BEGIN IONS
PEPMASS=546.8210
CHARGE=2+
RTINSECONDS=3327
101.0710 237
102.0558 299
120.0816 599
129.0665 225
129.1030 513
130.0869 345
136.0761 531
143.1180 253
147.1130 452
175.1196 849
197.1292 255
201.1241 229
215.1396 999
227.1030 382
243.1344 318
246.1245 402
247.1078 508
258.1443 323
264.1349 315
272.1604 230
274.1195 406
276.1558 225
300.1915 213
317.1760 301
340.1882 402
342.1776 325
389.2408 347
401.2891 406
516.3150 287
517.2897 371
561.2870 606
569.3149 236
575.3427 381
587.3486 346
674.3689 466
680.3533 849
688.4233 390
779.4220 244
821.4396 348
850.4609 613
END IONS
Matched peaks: 147.1130 y1, 276.1558 y2, 389.2408 y3, 575.3427 y5, 688.4233 y6, 129.1030 y1-18, 130.0869 y1-17, 258.1443 y2-18, 274.1195 b2-18, 101.0710 a1, 264.1349 a2, 300.1915 int(LSV), 102.0558 imm E, 136.0761 imm Y
Possible identities:
1. QYILSVLEK: 99%
Modifications: none
Molecular formula: C51H85N11O15
Theoretical neutral mass: 1091.6227 Da
Mass error: +4.4 ppm
Matched intensity: 31%
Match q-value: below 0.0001
Measured neutral mass: 1091.627 Da
Likely also present: LPELPEGANQADILR [z=3] - 175.1196 y1, 340.1882 b3, 401.2891 y3, 516.3150 y4, 587.3486 y5

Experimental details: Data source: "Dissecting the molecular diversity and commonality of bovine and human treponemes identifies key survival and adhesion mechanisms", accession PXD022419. Proteolytic enzyme: trypsin. Which instrument? Q Exactive.